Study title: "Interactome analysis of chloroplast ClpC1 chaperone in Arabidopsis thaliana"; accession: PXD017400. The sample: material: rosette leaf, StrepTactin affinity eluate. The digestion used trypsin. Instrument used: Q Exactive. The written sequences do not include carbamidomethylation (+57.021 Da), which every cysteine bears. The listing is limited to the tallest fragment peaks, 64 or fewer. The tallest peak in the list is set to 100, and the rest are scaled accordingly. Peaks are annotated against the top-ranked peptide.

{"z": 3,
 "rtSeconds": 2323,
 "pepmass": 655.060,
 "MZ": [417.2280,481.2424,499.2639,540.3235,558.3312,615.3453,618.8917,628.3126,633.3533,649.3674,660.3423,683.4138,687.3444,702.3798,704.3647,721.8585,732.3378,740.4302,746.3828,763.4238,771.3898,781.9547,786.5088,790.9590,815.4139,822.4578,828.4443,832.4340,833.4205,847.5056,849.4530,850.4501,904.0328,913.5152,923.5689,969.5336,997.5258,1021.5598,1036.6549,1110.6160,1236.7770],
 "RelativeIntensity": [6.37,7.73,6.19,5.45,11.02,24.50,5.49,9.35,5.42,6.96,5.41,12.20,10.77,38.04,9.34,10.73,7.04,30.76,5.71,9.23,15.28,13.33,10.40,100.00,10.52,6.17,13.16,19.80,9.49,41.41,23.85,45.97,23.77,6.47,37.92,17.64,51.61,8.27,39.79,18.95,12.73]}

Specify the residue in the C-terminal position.
That is lysine (K).

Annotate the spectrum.
y11^2 = 618.8917 | y12^2 = 683.4138 | y13^2 = 740.4302 | y14-H2O^2 = 781.9547 | y7 = 786.5088 | y14^2 = 790.9590 | y15^2 = 847.5056 | y16^2 = 904.0328 | y8 = 923.5689 | y9 = 1036.6549 | y11 = 1236.7770

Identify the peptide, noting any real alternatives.
GVLLTNESIIHLLEGVKK
ID confidence: almost certain